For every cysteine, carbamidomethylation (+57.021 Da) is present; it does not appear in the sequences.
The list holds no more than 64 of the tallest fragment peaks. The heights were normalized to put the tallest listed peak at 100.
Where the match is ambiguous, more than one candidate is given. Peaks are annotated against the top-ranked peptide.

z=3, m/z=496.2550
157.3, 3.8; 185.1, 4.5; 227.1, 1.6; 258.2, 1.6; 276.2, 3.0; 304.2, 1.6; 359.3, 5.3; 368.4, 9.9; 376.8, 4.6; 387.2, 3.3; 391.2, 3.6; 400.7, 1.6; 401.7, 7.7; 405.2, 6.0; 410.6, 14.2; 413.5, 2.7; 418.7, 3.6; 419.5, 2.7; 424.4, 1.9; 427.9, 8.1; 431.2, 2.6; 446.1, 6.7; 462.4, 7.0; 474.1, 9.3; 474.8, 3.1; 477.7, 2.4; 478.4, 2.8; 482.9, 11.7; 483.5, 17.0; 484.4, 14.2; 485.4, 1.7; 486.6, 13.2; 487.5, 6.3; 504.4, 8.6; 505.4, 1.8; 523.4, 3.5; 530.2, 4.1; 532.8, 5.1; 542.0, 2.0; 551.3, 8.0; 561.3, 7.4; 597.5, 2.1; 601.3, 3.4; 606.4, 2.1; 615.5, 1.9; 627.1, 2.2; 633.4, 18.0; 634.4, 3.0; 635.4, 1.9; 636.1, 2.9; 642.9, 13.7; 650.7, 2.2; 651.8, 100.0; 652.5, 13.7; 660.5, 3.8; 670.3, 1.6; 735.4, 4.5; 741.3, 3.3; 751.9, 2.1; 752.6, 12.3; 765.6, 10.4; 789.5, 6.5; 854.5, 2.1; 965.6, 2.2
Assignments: -
Top hit: none found

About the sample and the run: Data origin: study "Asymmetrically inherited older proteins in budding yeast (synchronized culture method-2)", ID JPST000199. Organism: Saccharomyces cerevisiae. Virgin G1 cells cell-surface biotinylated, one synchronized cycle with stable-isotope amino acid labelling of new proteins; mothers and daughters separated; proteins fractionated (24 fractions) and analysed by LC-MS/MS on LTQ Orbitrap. Sample details: run type: fraction series; material: daughter cells; time: one synchronized cell cycle from virgin G1 cells; fraction: 4. Proteins were proteolysed with trypsin. Acquisition instrument: LTQ Orbitrap. Fragment masses are of low resolution, good to about 0.5 m/z.